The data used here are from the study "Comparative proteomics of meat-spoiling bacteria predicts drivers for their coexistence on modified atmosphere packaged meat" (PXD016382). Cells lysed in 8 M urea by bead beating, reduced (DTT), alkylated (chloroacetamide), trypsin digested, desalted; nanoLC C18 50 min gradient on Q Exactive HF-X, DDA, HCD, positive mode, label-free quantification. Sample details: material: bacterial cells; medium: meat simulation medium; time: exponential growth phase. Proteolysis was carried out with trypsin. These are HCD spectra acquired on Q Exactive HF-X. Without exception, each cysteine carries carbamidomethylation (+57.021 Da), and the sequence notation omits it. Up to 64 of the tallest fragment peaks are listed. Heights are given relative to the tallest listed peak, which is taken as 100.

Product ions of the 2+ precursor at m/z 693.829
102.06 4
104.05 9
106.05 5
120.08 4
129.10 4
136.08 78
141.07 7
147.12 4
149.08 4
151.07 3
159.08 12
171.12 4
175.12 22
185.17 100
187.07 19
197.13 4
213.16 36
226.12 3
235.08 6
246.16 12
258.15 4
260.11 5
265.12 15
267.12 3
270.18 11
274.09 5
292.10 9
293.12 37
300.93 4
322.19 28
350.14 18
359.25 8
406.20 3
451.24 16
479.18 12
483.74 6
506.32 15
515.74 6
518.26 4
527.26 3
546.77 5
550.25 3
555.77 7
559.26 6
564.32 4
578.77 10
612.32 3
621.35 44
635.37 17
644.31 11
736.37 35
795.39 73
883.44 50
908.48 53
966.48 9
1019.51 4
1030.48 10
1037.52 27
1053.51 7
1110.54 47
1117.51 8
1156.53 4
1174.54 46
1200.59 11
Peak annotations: 102.06 is imm E, 120.08 is imm F, 136.08 is imm Y, 159.08 is a2, 175.12 is y1, 187.07 is b2, 246.16 is y2, 350.14 is b3, 359.25 is y3, 406.20 is internal YEI, 479.18 is b4, 506.32 is y4, 795.39 is y6, 908.48 is y7, 1019.51 is y8-H2O, 1037.52 is y8, 1200.59 is y9
Suggested sequence: GEYEICEFLAR
Estimated confidence: 0.99
Modifications: only the fixed ones
Calculated mass: 1385.6286 Da
Matched intensity: 36%
Measured neutral mass: 1385.643 Da
Stretches of unproven order: G1-E2, C6-E7
Looks chimeric with: VLGSM(+15.99)FDGIEFR (2+), giving 213.16 is b2, 270.18 is b3, 322.19 is y2, 564.32 is y4, 621.35 is y5, 736.37 is y6, 883.44 is y7, 1030.48 is y8, 1117.51 is y9, 1174.54 is y10